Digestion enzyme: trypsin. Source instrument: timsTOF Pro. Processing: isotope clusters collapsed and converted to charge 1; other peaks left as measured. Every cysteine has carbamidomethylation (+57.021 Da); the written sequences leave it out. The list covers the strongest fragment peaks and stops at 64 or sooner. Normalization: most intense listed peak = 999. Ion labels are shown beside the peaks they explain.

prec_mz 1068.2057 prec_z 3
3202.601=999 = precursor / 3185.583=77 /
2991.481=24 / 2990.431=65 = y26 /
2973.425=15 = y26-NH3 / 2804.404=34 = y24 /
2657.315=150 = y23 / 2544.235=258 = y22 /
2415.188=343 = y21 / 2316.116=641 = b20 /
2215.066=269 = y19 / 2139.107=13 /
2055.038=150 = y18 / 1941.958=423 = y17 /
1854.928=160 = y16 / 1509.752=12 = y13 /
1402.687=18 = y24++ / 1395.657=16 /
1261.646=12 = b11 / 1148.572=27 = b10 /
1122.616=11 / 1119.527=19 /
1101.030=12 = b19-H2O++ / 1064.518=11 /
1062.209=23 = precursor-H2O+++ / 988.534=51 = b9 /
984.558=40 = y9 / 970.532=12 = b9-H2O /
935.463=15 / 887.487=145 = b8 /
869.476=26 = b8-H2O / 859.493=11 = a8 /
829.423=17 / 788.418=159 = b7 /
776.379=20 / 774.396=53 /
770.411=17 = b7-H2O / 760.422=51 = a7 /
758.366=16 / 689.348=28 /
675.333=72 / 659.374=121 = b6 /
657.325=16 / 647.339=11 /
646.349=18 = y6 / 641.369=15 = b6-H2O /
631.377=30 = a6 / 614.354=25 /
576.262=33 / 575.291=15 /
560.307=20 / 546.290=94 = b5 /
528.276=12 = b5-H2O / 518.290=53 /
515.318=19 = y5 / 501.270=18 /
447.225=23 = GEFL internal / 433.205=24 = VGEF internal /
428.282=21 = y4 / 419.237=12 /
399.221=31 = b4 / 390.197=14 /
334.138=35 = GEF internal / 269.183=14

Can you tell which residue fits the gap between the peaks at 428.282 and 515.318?
A gap of 87.036 fits serine (S), residue mass 87.032.

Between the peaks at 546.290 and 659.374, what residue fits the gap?
The two peaks differ by 113.084; this matches leucine or isoleucine (L/I), residue mass 113.084.

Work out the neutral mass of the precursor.
3201.595 Da [(m/z − 1.00728) × 3].

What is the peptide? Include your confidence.
LVGEFLEVTCISPTFICDHPQIMSPLAK, confident